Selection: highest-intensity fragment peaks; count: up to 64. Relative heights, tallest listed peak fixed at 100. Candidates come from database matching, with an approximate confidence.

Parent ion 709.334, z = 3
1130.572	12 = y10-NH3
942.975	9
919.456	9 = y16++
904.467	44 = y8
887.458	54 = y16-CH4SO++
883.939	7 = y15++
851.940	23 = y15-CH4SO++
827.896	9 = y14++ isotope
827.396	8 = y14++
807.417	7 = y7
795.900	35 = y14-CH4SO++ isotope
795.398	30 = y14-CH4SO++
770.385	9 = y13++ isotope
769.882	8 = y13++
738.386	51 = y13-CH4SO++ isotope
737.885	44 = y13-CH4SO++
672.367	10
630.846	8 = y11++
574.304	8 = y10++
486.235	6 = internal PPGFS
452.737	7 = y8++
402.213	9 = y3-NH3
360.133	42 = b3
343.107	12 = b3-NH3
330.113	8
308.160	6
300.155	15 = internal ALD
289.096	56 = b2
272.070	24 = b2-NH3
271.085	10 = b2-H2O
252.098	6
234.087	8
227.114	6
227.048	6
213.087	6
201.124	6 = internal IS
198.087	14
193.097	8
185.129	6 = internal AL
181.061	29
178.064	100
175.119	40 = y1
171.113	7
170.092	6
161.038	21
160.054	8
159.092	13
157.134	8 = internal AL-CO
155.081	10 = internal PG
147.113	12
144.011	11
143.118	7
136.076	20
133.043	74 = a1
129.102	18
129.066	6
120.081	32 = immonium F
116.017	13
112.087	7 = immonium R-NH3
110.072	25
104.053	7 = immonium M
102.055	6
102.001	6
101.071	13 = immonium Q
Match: C(+57.02)QALDM(+15.99)MISRPPGFSPFR
Confidence in the match: 0.65
Not ruled out: C(+57.02)QALDMM(+15.99)ISRPPGFSPFR (prob. 0.30)
Same sequence; the site is what is uncertain.
Neutral mass: 2124.980 Da

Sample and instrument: Organism: Rattus norvegicus. Conditions of this sample: method: nanoLC-MS/MS, data-dependent acquisition, label-free. The peptides come from proteins digested with trypsin.